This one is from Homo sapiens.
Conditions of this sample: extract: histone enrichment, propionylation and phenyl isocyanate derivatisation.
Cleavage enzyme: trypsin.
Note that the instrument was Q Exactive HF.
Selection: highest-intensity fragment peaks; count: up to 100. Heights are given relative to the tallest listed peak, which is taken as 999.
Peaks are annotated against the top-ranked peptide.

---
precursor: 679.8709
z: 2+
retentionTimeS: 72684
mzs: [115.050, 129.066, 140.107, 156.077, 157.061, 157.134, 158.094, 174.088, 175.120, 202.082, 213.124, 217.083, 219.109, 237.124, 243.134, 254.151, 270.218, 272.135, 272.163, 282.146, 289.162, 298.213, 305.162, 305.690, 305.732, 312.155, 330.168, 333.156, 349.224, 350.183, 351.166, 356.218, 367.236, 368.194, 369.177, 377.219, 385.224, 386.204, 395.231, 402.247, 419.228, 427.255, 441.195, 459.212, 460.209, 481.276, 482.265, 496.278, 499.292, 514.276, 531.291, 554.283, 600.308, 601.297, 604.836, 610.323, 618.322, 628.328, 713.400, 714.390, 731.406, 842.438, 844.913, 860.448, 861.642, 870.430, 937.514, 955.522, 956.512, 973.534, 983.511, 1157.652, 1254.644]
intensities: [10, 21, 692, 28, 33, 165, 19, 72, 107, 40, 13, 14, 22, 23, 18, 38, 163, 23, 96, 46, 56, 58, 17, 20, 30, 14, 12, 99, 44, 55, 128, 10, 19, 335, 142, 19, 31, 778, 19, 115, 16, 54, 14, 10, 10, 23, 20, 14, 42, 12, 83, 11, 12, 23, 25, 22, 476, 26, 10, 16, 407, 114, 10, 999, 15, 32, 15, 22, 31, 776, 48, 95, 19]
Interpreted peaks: 175.120 -> y1 | 289.162 -> y2 | 402.247 -> y3 | 531.291 -> y4 | 618.322 -> y5 | 731.406 -> y6 | 860.448 -> y7 | 973.534 -> y8 | 1157.652 -> y9 | 202.082 -> b2 | 386.204 -> b3 | 499.292 -> b4 | 628.328 -> b5 | 158.094 -> y1-NH3 | 272.135 -> y2-NH3 | 385.224 -> y3-NH3 | 600.308 -> y5-H2O | 601.297 -> y5-NH3 | 713.400 -> y6-H2O | 842.438 -> y7-H2O | 955.522 -> y8-H2O | 956.512 -> y8-NH3 | 368.194 -> b3-H2O | 369.177 -> b3-NH3 | 481.276 -> b4-H2O | 482.265 -> b4-NH3 | 610.323 -> b5-H2O | 174.088 -> a2 | 217.083 -> int SE | 243.134 -> int IE | 254.151 -> int SK[Propionyl]-H2O | 270.218 -> int K[Propionyl]I-CO | 272.163 -> int SK[Propionyl] | 298.213 -> int K[Propionyl]I | 312.155 -> int EIS-H2O | 330.168 -> int EIS | 356.218 -> int IEI | 427.255 -> int K[Propionyl]IE | 459.212 -> int EISE
What it could be:
1. NSK[Propionyl]IEISELNR [90%]
Modified residues: propionylation on K3; Mass error: +5.2 ppm; Bonds covered: 9 of 10; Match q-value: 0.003; Residues the ladder does not order: N1-S2